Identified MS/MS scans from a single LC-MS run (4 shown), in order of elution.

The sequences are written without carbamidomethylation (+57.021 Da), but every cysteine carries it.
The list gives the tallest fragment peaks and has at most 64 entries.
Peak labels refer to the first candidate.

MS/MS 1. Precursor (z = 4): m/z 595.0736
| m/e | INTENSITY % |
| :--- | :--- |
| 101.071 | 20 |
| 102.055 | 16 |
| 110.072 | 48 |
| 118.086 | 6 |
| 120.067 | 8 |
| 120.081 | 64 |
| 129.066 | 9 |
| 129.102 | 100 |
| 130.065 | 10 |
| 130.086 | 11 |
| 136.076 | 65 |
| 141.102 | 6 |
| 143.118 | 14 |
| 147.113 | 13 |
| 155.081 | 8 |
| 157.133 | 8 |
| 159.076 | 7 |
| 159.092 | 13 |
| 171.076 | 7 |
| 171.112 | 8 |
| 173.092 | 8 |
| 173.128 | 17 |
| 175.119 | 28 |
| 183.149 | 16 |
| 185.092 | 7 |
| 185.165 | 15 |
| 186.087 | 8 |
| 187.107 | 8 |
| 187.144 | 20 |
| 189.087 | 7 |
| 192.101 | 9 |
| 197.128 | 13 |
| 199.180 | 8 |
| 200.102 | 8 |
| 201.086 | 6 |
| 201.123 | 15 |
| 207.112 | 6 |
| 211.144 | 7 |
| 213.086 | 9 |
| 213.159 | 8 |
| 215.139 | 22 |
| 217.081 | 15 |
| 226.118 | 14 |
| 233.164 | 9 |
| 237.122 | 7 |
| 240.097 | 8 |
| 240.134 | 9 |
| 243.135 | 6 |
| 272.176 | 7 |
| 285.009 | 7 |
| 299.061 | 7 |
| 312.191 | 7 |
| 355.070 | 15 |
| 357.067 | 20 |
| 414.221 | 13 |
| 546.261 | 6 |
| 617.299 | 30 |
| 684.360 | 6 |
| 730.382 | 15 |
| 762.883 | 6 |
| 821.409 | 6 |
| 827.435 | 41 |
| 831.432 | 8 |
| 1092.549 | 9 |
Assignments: y1 175.119; y4 546.261; y5 617.299; y6 730.382; y7 827.435; y7^2 414.221; y10 1092.549; b6 684.360; b7 831.432; b2-17 240.134; b2-18^2 120.081; immonium Q 101.071; immonium E 102.055; immonium H 110.072
Top candidate: KQGLEQFINKVAGHPLAQNER
Estimated probability: 0.90
Modifications: none
Precursor mass error: -0.4 ppm
Observed mass: 2376.265 Da

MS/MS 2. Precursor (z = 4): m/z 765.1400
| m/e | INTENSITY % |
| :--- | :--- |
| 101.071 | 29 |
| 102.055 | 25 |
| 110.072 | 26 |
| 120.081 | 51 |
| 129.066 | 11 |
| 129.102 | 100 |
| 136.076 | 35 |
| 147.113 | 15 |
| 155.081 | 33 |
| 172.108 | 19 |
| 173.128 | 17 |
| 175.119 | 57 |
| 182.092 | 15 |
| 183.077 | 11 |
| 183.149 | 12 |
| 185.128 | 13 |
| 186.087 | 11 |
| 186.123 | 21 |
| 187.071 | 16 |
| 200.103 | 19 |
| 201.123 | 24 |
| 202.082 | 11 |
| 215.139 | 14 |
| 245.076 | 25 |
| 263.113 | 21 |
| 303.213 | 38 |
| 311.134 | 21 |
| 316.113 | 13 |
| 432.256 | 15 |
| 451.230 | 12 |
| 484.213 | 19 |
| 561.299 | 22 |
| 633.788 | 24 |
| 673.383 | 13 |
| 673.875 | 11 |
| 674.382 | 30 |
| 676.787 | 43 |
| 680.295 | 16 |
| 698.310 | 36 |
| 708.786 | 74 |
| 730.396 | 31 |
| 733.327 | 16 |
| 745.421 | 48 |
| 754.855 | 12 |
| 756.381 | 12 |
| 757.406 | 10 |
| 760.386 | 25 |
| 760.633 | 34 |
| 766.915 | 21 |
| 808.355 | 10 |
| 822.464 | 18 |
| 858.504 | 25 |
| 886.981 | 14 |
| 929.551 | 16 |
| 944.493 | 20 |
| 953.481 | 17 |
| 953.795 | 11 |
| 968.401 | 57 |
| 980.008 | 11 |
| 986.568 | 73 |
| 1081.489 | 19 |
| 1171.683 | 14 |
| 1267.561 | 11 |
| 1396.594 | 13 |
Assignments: y1 175.119; y2 303.213; y3 432.256; y4 561.299; y5 674.382; y6 745.421; y7 858.504; y8 929.551; y9 986.568; y11 1171.683; y13^2 673.383; y14^2 730.396; y16^2 822.464; y17^2 886.981; y18^2 944.493; y19^2 980.008; b2 200.103; y15-17^2 757.406; b2-18 182.092; b2-17 183.077; b3-17 311.134; b8-17 968.401; b8-18^2 484.213; b9-17 1081.489; b11-17 1267.561; b11-18^2 633.788; b12-17 1396.594; b12-18^2 698.310; b13-18^2 754.855; a1 101.071; a2 172.108; parent-18^4 760.386; parent-17^4 760.633; internal-GA 129.066; internal-LA 185.128; internal-AN 186.087; internal-GK 186.123; internal-AD 187.071; internal-NS 202.082; internal-DE 245.076; internal-ADE 316.113; immonium E 102.055
Top candidate: QAQQERDELADEIANSSGKGALALEEKR selected as M+1
Estimated probability: 0.90
Modifications: none
Observed mass: 3056.531 Da (M+1 peak)

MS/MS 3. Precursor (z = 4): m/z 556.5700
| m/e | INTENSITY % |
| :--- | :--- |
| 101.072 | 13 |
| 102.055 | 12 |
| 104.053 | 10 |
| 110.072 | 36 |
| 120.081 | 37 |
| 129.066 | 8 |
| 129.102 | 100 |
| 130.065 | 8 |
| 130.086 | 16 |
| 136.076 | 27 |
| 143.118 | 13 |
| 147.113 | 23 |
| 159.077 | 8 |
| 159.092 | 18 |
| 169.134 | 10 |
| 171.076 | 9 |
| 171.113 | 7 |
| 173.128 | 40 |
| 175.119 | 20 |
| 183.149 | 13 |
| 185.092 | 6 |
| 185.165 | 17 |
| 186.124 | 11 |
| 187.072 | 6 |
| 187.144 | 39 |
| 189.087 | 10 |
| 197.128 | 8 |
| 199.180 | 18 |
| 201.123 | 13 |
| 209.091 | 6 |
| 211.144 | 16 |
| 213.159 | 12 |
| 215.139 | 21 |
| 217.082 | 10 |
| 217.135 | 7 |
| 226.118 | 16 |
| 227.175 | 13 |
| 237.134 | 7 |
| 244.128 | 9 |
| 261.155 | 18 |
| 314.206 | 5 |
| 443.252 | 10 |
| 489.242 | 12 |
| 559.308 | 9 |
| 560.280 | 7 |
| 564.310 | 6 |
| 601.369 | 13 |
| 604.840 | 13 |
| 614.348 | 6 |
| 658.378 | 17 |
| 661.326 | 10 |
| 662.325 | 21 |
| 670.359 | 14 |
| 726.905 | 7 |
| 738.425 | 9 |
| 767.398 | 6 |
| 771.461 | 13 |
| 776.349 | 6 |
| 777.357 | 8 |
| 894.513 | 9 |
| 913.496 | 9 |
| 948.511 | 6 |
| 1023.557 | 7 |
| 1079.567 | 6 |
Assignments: y1 147.113; y2 261.155; y6 601.369; y7 738.425; y9 894.513; y10 1023.557; y12^2 604.840; y13^2 670.359; y14^2 726.905; b2 217.082; b5 559.308; b6 658.378; b7 771.461; y1-18 129.102; y1-17 130.086; y2-17 244.128; a2 189.087; internal-TLV 314.206; immonium E 102.055; immonium M 104.053; immonium H 110.072
Top candidate: TDKTLVLLMGKEGVHGGLINK
Estimated probability: 0.99
Modifications: none
Precursor mass error: +2.3 ppm
Observed mass: 2222.251 Da

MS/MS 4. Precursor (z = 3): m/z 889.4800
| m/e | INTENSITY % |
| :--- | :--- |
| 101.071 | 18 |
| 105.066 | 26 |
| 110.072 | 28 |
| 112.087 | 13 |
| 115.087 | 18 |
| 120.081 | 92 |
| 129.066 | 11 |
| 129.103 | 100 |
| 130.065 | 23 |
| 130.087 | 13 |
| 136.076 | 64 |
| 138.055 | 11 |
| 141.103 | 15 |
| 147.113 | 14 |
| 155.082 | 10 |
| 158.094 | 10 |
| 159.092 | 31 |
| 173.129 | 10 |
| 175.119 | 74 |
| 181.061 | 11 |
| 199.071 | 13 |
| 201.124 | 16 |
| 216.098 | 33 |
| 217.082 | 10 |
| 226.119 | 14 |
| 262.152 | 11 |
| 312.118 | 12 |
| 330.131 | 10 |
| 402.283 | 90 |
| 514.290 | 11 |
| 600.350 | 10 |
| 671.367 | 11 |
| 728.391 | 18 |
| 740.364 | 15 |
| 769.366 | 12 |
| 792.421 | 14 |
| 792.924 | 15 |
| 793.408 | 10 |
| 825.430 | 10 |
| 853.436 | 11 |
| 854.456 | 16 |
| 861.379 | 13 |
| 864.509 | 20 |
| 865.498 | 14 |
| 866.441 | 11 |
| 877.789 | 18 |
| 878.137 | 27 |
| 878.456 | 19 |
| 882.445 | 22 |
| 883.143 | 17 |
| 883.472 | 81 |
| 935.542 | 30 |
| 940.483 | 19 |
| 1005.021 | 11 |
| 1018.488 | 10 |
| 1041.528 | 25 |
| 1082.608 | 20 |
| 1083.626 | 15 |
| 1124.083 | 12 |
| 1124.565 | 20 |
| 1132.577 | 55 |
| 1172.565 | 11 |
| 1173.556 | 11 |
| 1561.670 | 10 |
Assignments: y1 175.119; y3 402.283; y7 864.509; y8 935.542; y9 1082.608; b8^2 514.290; b11^2 671.367; b12^2 728.391; b13^2 792.421; b19^2 1132.577; y1-17 158.094; b6-17 769.366; b7-17 882.445; b19-17^2 1124.083; parent-18^3 883.143; parent-17^3 883.472; internal-SL-28 173.129; internal-SL 201.124; immonium Q 101.071; immonium R-17 112.087; immonium F 120.081; b13^2 13C 792.924
Top candidate: SREREQIKSLNNQFASFIDKVR selected as M+1
Estimated probability: 0.90
Modifications: none
Observed mass: 2665.418 Da (M+1 peak)

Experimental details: Sample species: Homo sapiens. Experimental condition: material: peripheral blood mononuclear cells; treatment: inflammatory stimulation plus dexamethasone; extract: cytoplasmic proteins. Digestion: trypsin. Ion dissociation was performed by HCD.